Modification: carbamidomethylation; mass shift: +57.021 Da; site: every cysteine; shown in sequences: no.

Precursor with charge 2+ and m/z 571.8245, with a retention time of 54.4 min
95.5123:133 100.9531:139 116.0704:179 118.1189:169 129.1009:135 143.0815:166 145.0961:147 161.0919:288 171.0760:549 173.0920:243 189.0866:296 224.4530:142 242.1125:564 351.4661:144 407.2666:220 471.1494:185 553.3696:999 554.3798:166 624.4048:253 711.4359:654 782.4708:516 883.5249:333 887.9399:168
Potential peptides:
  STATASAPPLVK (99%)
PTMs: none
Formula: C50H87N13O17
Monoisotopic mass: 1141.6343 Da
Share of listed intensity explained: 77%
Backbone bonds with an ion: 6 of 11
Specificity: one end was not made by the enzyme
Residues the ladder does not order: S1-T2, P8-K12
Assignments: 553.37: y5, 624.40: y6, 711.44: y7, 782.47: y8, 883.52: y9, 189.09: b2, 129.10: y1-H2O, 171.08: b2-H2O, 242.11: b3-H2O, 161.09: a2, 145.10: int. TA-CO, 173.09: int. TA, 407.27: int. PPLV

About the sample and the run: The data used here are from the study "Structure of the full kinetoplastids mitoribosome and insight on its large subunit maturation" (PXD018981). The study's record names Leishmania tarentolae and Trypanosoma cruzi cruzi. Peptides were generated by digestion with trypsin. The instrument was Q Exactive.